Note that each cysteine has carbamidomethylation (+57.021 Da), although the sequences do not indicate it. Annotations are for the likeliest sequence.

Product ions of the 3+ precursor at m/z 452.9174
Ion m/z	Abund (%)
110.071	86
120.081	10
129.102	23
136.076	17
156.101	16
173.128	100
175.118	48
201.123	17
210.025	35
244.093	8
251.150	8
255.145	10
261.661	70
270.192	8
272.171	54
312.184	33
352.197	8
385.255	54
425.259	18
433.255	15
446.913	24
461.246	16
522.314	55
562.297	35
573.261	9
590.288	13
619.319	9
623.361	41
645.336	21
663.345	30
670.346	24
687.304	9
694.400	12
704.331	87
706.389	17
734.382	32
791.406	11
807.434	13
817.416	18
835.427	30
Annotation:
110.071: immonium H
261.661: y4++
522.314: y4
385.255: y3
272.171: y2
175.118: y1
623.361: y5
562.297: b4
312.184: y5++
734.382: b6
835.427: b7
663.345: b5
446.913: p-H2O+++
645.336: b5-H2O
817.416: b7-H2O
706.389: a6
136.076: immonium Y
433.255: b3
807.434: a7
694.400: y6
255.145: y2-NH3
352.197: THL internal
251.150: HL internal
270.192: b2
Likeliest peptide: RIYETATHLPR
Estimated confidence: very high
Alternative assignments: none
Formula: C60H97N19O17 | Theoretical neutral mass: 1355.7310 Da | Matched intensity: 65% | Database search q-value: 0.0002 | Precursor neutral mass: 1355.730 Da | Termini: one end was not made by the enzyme

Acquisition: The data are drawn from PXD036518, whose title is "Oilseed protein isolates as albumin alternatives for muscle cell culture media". Experimental condition: organism: Brassica napus; material: rapeseed protein isolate; extract: alkaline extraction, acid precipitation, soluble at pH 7.2, ultrafiltration 3 kDa. The sample was digested using trypsin. MS2 spectra: HCD, acquired on Orbitrap Exploris 480.